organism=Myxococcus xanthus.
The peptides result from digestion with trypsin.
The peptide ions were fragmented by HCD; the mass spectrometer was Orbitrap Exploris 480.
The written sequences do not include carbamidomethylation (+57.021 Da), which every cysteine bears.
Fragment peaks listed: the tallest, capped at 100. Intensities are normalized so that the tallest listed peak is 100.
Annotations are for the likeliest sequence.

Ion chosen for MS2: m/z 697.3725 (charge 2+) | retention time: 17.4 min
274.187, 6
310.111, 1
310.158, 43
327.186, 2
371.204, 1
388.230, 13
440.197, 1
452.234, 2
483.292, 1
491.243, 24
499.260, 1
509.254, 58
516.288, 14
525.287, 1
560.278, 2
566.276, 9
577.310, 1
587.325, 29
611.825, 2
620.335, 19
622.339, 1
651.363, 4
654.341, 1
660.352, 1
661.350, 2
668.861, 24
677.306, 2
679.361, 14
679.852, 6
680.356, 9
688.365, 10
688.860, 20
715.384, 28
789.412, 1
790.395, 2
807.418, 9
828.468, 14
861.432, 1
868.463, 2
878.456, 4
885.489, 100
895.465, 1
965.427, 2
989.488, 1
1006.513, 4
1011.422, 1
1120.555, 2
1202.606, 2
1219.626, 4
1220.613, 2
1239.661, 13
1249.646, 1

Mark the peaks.
274.187 -> y2, 388.230 -> y3, 516.288 -> y4, 587.325 -> y5, 715.384 -> y6, 828.468 -> y7, 885.489 -> y8, 1239.661 -> y9, 620.335 -> y9^2, 668.861 -> y10^2, 509.254 -> b3, 566.276 -> b4, 679.361 -> b5, 807.418 -> b6, 878.456 -> b7, 1006.513 -> b8, 1120.555 -> b9, 1219.626 -> b10, 371.204 -> y3-NH3, 499.260 -> y4-NH3, 868.463 -> y8-NH3, 611.825 -> y9-NH3^2, 660.352 -> y10-NH3^2, 491.243 -> b3-H2O, 661.350 -> b5-H2O, 789.412 -> b6-H2O, 790.395 -> b6-NH3, 861.432 -> b7-NH3, 989.488 -> b8-NH3, 1202.606 -> b10-NH3, 651.363 -> a5, 688.365 -> precursor-H2O^2, 688.860 -> precursor-NH3^2, 452.234 -> internal PK(+226.08), 525.287 -> internal K(+226.08)GL, 622.339 -> internal PK(+226.08)GL

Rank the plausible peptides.
#1 GPK(+226.08)GLQAQNVR (90%)

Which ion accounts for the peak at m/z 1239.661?
The m/z 1239.661 peak is y9, meaning the last 9 residues (KGLQAQNVR), charge 1+.